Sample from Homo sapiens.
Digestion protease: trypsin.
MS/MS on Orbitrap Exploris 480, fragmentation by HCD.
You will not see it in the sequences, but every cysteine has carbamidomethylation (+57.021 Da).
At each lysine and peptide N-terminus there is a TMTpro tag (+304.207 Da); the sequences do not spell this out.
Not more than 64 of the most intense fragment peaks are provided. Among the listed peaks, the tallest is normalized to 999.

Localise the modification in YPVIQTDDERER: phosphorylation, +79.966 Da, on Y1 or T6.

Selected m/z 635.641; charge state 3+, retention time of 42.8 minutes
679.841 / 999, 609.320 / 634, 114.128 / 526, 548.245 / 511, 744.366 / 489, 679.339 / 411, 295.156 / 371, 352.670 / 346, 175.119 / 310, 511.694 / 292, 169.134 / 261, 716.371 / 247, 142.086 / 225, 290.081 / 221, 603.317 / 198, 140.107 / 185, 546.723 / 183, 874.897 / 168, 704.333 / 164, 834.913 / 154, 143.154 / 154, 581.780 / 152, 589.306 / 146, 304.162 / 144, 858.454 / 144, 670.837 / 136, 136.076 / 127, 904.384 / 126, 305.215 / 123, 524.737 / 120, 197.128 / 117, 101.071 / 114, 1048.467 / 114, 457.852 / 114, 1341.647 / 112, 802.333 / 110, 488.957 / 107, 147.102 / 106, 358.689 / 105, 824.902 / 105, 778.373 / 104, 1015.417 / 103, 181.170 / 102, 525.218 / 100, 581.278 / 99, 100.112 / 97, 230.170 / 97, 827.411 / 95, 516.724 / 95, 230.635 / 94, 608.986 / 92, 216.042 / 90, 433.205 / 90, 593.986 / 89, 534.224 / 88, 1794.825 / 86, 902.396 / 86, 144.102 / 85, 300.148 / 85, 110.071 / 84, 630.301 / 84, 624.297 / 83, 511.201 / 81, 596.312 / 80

Site = Y1; peptide = Y[+79.9663]PVIQTDDERER. The fragment evidence, b1 at 548.245, y11^2+ at 679.339 and b3 at 744.366, agrees with Y1 but not with T6.

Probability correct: 0.99
Identified fragments: 101.071 [Q immonium], 136.076 [Y immonium], 175.119 [y1], 216.042 [Y(ph) immonium], 230.635 [y3^2+], 295.156 [y4^2+], 304.162 [y2], 305.215 [tag ion], 352.670 [y5^2+], 524.737 [y8^2+], 548.245 [b1], 581.278 [y9^2+], 589.306 [y4], 679.339 [y11^2+], 704.333 [y5], 716.371 [a3], 744.366 [b3], 802.333 [y6-17], 902.396 [y7-18], 1048.467 [y8]